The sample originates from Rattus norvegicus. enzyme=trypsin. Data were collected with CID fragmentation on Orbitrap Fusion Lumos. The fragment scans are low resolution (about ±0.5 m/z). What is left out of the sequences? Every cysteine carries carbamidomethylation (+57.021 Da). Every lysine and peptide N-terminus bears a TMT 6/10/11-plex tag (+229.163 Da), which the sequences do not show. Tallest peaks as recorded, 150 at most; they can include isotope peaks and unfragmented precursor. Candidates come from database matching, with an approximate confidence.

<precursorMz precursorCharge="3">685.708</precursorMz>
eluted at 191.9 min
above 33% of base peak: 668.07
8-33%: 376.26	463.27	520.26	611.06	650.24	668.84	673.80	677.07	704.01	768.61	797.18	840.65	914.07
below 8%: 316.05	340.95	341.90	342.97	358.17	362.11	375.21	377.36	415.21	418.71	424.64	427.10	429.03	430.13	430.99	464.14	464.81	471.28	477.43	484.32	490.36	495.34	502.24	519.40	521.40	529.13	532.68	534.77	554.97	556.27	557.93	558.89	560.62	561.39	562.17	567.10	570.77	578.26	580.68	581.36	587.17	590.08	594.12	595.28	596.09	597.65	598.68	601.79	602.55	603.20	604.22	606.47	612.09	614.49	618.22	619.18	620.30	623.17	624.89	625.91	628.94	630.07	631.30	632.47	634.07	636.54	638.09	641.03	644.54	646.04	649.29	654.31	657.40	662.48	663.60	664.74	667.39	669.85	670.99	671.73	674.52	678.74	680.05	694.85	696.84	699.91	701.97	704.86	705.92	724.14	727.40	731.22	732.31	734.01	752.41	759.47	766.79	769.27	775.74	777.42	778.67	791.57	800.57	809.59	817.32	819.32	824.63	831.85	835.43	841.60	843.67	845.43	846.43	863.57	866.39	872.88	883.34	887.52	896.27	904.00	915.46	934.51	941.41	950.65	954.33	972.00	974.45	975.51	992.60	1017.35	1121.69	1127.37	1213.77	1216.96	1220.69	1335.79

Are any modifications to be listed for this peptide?
No modifications to list.

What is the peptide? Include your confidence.
1. QLFIGGEFVDAEGSK [0.99]

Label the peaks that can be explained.
y1	376.26
y1 13C	377.36
y2	463.27
y2 13C	464.14
b2	471.28
y3-18	502.24
y3	520.26
y3 13C	521.40
b8^2+	561.39
b9^2+	611.06
y4-18	631.30
y4	649.29
b10^2+	668.07
b11^2+	704.01
b12^2+	768.61
b13^2+	797.18
y6-18	817.32
y6	835.43
b14^2+ or y14-18^2+	840.65
b7	974.45
b7 13C	975.51
b8	1121.69
b9	1220.69

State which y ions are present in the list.
y1, y2, y3, y4 and y6.

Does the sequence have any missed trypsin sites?
Zero.